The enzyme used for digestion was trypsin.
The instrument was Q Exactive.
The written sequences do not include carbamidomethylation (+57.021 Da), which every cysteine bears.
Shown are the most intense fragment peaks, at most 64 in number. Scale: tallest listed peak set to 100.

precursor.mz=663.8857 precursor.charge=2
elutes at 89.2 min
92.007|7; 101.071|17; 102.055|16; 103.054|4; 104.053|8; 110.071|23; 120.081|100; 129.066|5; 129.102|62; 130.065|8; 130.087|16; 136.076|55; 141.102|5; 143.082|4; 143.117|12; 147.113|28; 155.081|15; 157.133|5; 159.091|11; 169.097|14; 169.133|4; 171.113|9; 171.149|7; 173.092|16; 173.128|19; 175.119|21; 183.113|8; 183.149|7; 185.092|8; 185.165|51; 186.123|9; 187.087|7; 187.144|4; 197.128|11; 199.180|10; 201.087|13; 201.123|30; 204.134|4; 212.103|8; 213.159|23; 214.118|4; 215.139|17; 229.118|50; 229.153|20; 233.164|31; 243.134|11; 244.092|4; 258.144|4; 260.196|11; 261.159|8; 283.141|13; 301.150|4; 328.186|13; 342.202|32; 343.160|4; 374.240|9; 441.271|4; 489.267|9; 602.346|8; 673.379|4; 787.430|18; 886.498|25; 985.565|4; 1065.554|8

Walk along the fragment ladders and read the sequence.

Neutral mass 1325.757 Da (precursor m/z 663.8857, 2+).

y ladder, read from the C-terminal end, beginning with water plus a proton (19.018):
y1 147.113: +128.095 = K
y2 260.196: +113.083 = L/I
y3 374.240: +114.044 = N
y4 489.267: +115.027 = D
y5 602.346: +113.079 = L/I
y7 787.430: +185.084 = a gap (could be A + N, or G + Q, in either order)
y8 886.498: +99.068 = V
y9 985.565: +99.067 = V
Taking the last y ion from MH+ leaves 341.20 = a stretch that the mass alone does not identify

Start at 1.007 (a proton) and follow the b series from the N-terminus:
b2 229.118: +228.111 = a gap (could be D + L/I, or E + V, or M + P, in either order)
b3 342.202: +113.084 = L/I
b4 441.271: +99.069 = V

That gives [228.111]LVV[185.084]LDNLK; these steps do not settle the rest. Any L could be I.

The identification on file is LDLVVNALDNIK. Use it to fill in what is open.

The gap of 228.111 is LD, calculated 228.111.
The gap of 185.084 is NA, calculated 185.080.
The peptide's calculated mass is 1325.755 Da.

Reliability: 99%
Ion assignments: y1-H2O (129.102); b2 (229.118); b3 (342.202); a2 (201.123); y1 (147.113); y8 (886.498); y7 (787.430); y1-NH3 (130.087); internal DLV (328.186); y2 (260.196); y4 (489.267); y3 (374.240); y5 (602.346); b4 (441.271); internal LDN (343.160); y9 (985.565)